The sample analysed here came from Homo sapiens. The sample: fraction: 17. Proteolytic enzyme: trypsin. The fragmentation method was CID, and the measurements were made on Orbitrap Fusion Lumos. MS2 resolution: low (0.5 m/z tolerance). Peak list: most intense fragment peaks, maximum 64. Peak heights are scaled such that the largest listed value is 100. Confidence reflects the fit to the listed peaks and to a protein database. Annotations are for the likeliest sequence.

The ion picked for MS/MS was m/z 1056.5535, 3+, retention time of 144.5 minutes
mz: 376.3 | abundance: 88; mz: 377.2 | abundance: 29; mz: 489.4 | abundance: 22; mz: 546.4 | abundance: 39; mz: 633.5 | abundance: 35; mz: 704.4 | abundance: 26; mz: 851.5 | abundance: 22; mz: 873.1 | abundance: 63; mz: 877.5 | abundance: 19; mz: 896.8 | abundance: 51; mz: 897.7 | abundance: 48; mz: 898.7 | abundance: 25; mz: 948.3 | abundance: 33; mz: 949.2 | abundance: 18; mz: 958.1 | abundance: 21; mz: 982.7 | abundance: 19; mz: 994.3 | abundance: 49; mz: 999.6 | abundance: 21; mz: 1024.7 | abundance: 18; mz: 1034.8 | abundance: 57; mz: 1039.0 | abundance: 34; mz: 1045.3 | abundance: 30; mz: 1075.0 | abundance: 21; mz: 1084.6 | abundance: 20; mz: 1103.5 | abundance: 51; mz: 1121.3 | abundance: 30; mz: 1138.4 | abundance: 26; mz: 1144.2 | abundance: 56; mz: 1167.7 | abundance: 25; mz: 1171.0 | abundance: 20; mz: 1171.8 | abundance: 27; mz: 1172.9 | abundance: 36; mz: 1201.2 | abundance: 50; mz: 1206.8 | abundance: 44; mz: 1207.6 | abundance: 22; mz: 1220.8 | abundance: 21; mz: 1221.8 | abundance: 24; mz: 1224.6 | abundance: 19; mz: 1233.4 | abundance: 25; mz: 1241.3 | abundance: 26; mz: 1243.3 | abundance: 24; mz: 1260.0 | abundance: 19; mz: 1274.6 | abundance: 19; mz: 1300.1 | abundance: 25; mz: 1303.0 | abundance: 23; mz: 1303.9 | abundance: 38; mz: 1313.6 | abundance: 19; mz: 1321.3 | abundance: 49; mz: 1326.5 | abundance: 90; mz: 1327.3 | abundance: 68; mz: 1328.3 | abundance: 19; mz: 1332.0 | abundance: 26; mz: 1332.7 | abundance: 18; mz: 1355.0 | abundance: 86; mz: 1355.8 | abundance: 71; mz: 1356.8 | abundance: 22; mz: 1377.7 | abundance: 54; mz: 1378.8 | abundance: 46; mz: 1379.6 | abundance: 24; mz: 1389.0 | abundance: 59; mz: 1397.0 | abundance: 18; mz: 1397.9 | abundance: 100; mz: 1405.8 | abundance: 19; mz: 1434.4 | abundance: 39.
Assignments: 376.3 y1, 377.2 y1 isotope, 489.4 y2, 546.4 y3, 633.5 y4, 704.4 y5, 851.5 y6, 948.3 y16^2+, 1171.0 y21^2+, 1220.8 y9, 1397.0 b29^2+
Top hit: (+42.01)-M(+15.99)LGTGPAAATTAATTSSNVSVLQQFASGLK(+229.16) [strong]
Monoisotopic mass: 3166.6383 Da
Error: +0.1 ppm
Share of listed intensity explained: 15%
Bond coverage: 9 of 29
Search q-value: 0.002
Observed mass: 3166.639 Da
Order not shown by the fragments: M1-A9, T10-T14, T15-V21, L22-Q24